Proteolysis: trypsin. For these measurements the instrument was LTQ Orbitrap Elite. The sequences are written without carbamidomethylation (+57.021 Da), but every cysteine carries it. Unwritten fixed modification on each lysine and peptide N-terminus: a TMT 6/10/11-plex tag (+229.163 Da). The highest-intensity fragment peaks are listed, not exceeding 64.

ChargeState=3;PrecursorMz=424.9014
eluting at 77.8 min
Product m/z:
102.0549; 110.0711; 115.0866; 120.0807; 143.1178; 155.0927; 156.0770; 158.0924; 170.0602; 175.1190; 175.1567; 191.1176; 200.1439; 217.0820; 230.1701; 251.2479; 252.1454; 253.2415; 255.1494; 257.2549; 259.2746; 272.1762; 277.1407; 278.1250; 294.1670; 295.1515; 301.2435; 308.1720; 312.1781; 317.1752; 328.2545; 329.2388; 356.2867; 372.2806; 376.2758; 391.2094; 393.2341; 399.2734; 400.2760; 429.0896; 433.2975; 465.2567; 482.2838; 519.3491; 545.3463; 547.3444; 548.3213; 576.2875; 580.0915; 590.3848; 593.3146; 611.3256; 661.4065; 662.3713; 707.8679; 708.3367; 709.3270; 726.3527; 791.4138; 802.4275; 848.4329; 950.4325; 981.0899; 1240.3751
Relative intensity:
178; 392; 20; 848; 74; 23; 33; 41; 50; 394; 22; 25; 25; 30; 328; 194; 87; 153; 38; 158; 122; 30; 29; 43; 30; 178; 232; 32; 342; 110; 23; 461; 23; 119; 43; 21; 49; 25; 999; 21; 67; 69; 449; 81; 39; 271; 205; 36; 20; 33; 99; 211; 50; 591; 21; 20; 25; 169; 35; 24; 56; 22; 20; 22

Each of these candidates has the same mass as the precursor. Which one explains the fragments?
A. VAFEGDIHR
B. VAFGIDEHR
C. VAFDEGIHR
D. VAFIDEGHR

C, that is, VAFDEGIHR. b and y ions matched in the spectrum: 7 for A, 6 for B, 11 for C and 6 for D.

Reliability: firm
What each peak is:
102.05 immonium E
110.07 immonium H
120.08 immonium F
158.09 y(1)-NH3
175.12 y(1)
230.17 whole tag
294.17 y(2)-H2O
295.15 y(2)-NH3
301.24 a(1)
308.17 internal-GIH
312.18 y(2)
329.24 b(1)
372.28 a(2)
400.28 b(2)
465.26 y(4)-NH3
482.28 y(4)
519.35 a(3)
547.34 b(3)
593.31 y(5)-H2O
611.33 y(5)
662.37 b(4)
708.34 y(6)-H2O
709.33 y(6)-NH3
726.35 y(6)
791.41 b(5)
848.43 b(6)